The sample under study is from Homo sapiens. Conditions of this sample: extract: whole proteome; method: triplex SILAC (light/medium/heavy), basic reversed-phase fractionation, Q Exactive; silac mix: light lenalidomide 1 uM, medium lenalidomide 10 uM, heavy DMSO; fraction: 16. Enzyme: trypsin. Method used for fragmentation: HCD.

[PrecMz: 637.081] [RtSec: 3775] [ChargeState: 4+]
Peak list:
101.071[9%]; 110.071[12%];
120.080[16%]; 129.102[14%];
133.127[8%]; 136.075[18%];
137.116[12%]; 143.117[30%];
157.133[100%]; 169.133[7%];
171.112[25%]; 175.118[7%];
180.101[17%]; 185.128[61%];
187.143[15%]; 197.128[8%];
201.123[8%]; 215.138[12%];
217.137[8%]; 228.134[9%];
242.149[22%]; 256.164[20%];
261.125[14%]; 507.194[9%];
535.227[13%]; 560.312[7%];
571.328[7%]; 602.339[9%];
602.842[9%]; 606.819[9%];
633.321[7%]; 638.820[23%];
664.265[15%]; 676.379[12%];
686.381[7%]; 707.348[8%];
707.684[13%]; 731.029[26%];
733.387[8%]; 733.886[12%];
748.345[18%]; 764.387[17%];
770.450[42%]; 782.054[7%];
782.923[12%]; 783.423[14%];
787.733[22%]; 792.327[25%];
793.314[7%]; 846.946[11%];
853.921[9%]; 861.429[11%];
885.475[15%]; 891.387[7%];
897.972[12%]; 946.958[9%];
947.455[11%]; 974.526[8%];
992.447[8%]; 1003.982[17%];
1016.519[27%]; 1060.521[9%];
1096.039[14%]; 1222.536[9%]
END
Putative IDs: {"ALAVALNWDIKKTETVQEAC[+57.0215]ER": "99%"}
Formula: C110H181N31O36S
Intensity explained: 44%
Taxon: Homo sapiens
Neutral mass: 2544.295 Da
Stretches of unproven order: A1-L2, D9-K12, T13-E14, A19-E21
Peak assignments: 101.071 = Q immonium, 157.133 = a2, 175.118 = y1, 185.128 = b2, 242.149 = int AVA, 256.164 = b3, 535.227 = y4, 664.265 = y5, 707.348 = y17^3+, 707.684 = y17^3+ M+1, 731.029 = y18^3+, 787.733 = y20^3+, 792.327 = y6, 853.921 = y14^2+, 891.387 = y7, 946.958 = y15^2+, 947.455 = y15^2+ M+1, 992.447 = y8, 1003.982 = y16^2+, 1060.521 = y17^2+, 1096.039 = y18^2+, 1222.536 = y10